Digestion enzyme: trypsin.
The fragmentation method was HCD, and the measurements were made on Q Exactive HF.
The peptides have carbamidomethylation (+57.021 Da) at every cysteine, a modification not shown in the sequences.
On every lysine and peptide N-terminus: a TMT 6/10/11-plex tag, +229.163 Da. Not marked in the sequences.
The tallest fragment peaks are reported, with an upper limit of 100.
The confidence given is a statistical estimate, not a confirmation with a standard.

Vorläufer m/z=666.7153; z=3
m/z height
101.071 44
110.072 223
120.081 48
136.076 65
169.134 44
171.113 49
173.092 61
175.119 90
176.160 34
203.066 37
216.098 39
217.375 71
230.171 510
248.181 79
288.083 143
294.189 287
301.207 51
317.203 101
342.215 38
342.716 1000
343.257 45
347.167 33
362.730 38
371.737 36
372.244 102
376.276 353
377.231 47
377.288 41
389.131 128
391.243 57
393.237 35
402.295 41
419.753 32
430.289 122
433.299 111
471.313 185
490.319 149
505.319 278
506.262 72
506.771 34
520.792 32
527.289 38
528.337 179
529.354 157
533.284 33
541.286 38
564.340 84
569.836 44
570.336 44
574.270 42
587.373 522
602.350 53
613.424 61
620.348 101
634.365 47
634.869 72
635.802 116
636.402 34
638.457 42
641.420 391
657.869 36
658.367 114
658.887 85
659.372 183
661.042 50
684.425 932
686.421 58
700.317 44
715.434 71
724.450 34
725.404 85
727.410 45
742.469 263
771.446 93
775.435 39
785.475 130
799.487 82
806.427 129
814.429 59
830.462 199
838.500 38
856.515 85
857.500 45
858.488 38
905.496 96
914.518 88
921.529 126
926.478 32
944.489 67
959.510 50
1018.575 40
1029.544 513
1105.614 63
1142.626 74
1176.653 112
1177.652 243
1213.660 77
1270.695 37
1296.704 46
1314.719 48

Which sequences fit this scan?
- AAVGLTGN[+0.9840]DIATPPNK [very strong, 99%]

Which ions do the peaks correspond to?
171.11 is internal AV, 173.09 is internal AT, 230.17 is whole tag, 288.08 is internal GN[+0.9840]D, 294.19 is y3++, 301.21 is b1+, 342.72 is y4++, 372.24 is b2+, 376.28 is y1+, 389.13 is internal TGN[+0.9840]D, 393.24 is y5++, 419.75 is y6-H2O++, 471.31 is b3+, 490.32 is y2+, 528.34 is b4+, 587.37 is y3+, 613.42 is a5+, 641.42 is b5+, 661.04 is precursor-NH3+++, 684.43 is y4+, 724.45 is b6-H2O+, 742.47 is b6+, 785.48 is y5+, 799.49 is b7+, 838.50 is y6-H2O+, 856.52 is y6+, 914.52 is b8+, 1029.54 is b9+, 1142.63 is b10+, 1213.66 is b11+, 1296.70 is b12-H2O+, 1314.72 is b12+

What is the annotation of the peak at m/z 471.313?
That peak, m/z 471.313, is b3+: the first 3 residues (AAV), charge 1+.